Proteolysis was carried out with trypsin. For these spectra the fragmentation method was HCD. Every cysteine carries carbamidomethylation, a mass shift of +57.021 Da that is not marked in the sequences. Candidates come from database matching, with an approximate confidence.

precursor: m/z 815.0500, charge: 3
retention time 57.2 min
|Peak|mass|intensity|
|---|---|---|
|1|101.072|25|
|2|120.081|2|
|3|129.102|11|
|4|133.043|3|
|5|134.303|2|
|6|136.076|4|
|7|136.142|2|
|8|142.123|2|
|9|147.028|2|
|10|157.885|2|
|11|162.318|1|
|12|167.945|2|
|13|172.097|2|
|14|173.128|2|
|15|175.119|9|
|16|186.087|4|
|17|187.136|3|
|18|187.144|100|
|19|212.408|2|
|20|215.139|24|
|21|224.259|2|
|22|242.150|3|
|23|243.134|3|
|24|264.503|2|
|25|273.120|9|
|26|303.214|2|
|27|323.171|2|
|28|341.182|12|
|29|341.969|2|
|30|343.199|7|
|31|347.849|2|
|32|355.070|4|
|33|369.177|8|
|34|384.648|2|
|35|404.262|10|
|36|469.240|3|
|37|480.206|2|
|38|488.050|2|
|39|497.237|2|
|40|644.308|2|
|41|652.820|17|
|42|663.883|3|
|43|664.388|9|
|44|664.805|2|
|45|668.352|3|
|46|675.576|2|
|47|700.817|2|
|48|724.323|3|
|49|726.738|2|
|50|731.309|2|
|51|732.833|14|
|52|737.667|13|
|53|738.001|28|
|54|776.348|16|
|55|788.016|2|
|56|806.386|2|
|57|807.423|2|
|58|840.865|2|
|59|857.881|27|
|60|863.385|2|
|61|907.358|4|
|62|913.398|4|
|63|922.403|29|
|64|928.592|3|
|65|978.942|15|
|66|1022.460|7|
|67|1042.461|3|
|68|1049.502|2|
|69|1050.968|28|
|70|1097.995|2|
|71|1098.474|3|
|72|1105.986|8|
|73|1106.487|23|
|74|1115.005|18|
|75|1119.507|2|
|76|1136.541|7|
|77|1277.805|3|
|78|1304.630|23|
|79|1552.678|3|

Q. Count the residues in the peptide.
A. The peptide has 21 residues.

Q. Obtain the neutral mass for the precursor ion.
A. M = (m/z − 1.00728) × 3 = 2442.128 Da.

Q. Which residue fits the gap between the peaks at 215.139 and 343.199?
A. Spacing 128.060 -> glutamine (Q), residue mass 128.059.

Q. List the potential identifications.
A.
* TIQGSIEYSCPASNECEITKR (99%)

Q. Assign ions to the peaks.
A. 101.072 -> imm(Q); 133.043 -> imm(C(cam)); 136.076 -> imm(Y); 175.119 -> y(1); 186.087 -> internal QG; 187.144 -> a(2); 215.139 -> b(2); 242.150 -> internal IQ; 243.134 -> internal IE; 273.120 -> internal QGS; 303.214 -> y(2); 343.199 -> b(3); 404.262 -> y(3); 469.240 -> b(5)-H2O; 644.308 -> y(11)-NH3 2+; 652.820 -> y(11) 2+; 724.323 -> y(12)-NH3 2+; 732.833 -> y(12) 2+; 776.348 -> y(13) 2+; 857.881 -> y(14) 2+; 913.398 -> y(15)-H2O 2+; 922.403 -> y(15) 2+; 978.942 -> y(16) 2+; 1022.460 -> y(17) 2+; 1042.461 -> y(18)-NH3 2+; 1049.502 -> y(8); 1050.968 -> y(18) 2+; 1105.986 -> y(19)-H2O 2+; 1106.487 -> y(19)-NH3 2+; 1115.005 -> y(19) 2+; 1119.507 -> y(9)-NH3; 1136.541 -> y(9); 1304.630 -> y(11)

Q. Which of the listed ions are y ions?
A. y1, y2, y3, y8, y9, y11, y12, y13, y14, y15, y16, y17, y18 and y19.

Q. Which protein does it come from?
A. Steroid hormone receptor ERR1 (ESRRA, P11474), residues 106 to 126.

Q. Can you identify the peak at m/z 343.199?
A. That peak, m/z 343.199, is b(3): the first 3 residues (TIQ), charge 1+.